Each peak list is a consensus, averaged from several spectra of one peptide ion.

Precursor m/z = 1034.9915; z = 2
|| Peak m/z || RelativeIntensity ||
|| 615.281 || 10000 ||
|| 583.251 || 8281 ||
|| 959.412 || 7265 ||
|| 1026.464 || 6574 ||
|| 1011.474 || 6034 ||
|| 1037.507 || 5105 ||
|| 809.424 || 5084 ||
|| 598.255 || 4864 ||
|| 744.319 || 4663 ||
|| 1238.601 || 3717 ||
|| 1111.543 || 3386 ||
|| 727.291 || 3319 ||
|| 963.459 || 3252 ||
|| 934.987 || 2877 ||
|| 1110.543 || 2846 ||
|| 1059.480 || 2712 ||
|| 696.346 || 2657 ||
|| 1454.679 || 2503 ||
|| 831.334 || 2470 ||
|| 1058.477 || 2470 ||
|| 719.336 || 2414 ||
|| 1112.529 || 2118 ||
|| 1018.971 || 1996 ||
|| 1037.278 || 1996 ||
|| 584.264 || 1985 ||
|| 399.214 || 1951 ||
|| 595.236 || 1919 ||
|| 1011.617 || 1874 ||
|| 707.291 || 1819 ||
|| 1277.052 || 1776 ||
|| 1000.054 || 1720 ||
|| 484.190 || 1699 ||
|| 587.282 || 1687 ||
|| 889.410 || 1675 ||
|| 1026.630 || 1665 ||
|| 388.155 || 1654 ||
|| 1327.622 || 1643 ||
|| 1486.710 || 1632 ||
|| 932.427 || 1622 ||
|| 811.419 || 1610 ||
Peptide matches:
1. GSGWNIESQVSDLINMYR, confident
Modified residues: none
Residues whose order the peaks leave open: G1-W4, N5-I6, S11-D12, N15-R18
Ions assigned: b4 = 388.155; b5-H2O = 484.190; y4 = 583.251; y4 iso1 = 584.264; a6 = 587.282; b6-NH3 = 598.255; b6 = 615.281; y5 = 696.346; y12-NH3^2 = 719.336; b7-NH3 = 727.291; b7 = 744.319; y6 = 809.424; b9 = 959.412; y8 = 1011.474; precursor-NH3^2 = 1026.464; b10 = 1058.477; b10 iso1 = 1059.480; y9 = 1110.543; y9 iso1 = 1111.543; y9 iso2 = 1112.529; y10 = 1238.601; y12 = 1454.679; b14 = 1486.710

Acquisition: The sample is from Zea mays. Fragmented by CID.